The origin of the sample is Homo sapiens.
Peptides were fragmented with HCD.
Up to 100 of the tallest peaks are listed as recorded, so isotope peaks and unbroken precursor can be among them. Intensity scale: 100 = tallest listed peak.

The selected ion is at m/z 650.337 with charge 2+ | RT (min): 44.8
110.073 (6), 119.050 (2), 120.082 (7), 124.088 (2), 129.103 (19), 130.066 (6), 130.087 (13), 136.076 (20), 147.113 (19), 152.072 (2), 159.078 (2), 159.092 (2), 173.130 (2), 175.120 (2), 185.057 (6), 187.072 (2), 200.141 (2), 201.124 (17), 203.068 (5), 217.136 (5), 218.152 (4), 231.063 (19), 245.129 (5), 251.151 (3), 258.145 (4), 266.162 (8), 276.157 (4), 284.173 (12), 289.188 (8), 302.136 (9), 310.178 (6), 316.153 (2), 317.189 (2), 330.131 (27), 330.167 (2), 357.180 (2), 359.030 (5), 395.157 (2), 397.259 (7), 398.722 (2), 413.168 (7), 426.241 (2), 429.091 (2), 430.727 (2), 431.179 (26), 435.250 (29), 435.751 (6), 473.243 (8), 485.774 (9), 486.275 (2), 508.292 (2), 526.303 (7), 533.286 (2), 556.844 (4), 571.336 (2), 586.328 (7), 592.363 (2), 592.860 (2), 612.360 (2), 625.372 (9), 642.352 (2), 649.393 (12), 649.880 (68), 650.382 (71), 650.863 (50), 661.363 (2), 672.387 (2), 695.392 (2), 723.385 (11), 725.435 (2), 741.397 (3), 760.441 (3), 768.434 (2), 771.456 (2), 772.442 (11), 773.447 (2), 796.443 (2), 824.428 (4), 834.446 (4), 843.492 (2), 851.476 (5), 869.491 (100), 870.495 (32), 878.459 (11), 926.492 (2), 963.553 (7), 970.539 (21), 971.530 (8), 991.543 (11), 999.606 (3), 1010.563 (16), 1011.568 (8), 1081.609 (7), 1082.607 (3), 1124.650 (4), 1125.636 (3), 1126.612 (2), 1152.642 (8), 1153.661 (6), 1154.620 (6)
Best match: DDVTPFVELHK - high
Chemical formula: C59H90N14O19 | Cleavages seen: 9 of 10 | Source protein: Isopentenyl-diphosphate delta-isomerase 2 (IDI2, Q9BXS1) | Protein positions: 213-223 | Neutral mass: 1298.659 Da
Fragment matches: 110.073 = immonium H | 120.082 = immonium F | 129.103 = y1-H2O | 130.087 = y1-NH3 | 147.113 = y1 | 173.130 = internal VT-CO | 201.124 = internal VT | 203.068 = a2 | 217.136 = internal PF-CO | 231.063 = b2 | 245.129 = internal PF | 251.151 = internal LH | 266.162 = y2-H2O | 284.173 = y2 | 302.136 = a3 | 316.153 = internal DVT | 330.131 = b3 | 397.259 = y3 | 413.168 = b4-H2O | 426.241 = y7-H2O++ | 431.179 = b4 | 435.250 = y7++ | 435.751 = y7++ iso1 | 473.243 = internal PFVE | 485.774 = y8++ | 486.275 = y8++ iso1 | 508.292 = y4-H2O | 526.303 = y4 | 586.328 = internal PFVEL | 625.372 = y5 | 723.385 = internal PFVELH | 772.442 = y6 | 773.447 = y6 iso1 | 851.476 = y7-H2O | 869.491 = y7 | 870.495 = y7 iso1 | 970.539 = y8